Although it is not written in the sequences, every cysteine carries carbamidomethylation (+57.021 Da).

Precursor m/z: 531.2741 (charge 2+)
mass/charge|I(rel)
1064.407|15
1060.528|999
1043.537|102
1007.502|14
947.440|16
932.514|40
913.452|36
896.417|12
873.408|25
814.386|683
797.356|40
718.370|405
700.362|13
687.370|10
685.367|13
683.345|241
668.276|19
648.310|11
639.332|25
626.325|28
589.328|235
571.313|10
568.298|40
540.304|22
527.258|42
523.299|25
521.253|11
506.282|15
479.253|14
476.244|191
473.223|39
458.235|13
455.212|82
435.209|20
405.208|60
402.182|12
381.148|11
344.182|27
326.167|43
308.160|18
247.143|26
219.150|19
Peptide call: EK[+86.0368]EIAETR, 90%
Mods: hydroxyisobutyrylation on K2; Formula: C44H76N12O18; Theoretical neutral mass: 1060.5401 Da; Backbone bonds with an ion: 4 of 7; Protein: Nucleoprotein TPR (Tpr, F6ZDS4); Precursor neutral mass: 1060.534 Da
Ions assigned:
718.370: y6
589.328: y5
476.244: y4
455.212: b3-H2O
405.208: y3
326.167: b2-H2O
568.298: b4-H2O
473.223: b3
344.182: b2
639.332: b5-H2O
700.362: y6-H2O
458.235: y4-H2O
571.313: y5-H2O

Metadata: Source species: Mus musculus. The sample: material: kidney. The protease used was trypsin. The instrument in this experiment was timsTOF Pro. Fragments with a clear isotope pattern were recalculated as singly charged ions.